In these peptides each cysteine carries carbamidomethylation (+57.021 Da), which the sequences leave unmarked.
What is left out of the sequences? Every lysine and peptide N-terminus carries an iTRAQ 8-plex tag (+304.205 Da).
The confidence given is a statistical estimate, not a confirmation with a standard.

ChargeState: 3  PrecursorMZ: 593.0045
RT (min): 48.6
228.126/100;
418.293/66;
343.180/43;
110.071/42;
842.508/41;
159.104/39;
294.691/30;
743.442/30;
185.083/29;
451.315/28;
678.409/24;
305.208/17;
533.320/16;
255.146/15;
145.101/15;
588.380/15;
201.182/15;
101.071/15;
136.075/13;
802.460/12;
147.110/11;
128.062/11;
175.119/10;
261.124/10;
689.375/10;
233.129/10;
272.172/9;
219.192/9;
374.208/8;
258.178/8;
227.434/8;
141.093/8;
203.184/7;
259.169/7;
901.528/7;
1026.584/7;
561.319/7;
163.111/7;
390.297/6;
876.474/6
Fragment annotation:
175.119 → y1
561.319 → y4
689.375 → y5
802.460 → y6
901.528 → y7
418.293 → b1
533.320 → b2
876.474 → b5
390.297 → a1
101.071 → imm. Q
Suggested sequence: LDSQQVLQLCLR, probability 99%
Formula: C69[13C]7H133N22[15N]O23S
Intensity explained: 20%
Cleavages seen: 7 of 11
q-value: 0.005
Protein's organism: Capra hircus
Measured neutral mass: 1775.992 Da
Order taken from the database: S3-Q5, L9-L11

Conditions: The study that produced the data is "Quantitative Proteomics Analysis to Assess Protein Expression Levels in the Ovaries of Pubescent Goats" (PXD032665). Species of origin: Capra hircus. Digest: trypsin. Spectra were acquired on Q Exactive HF.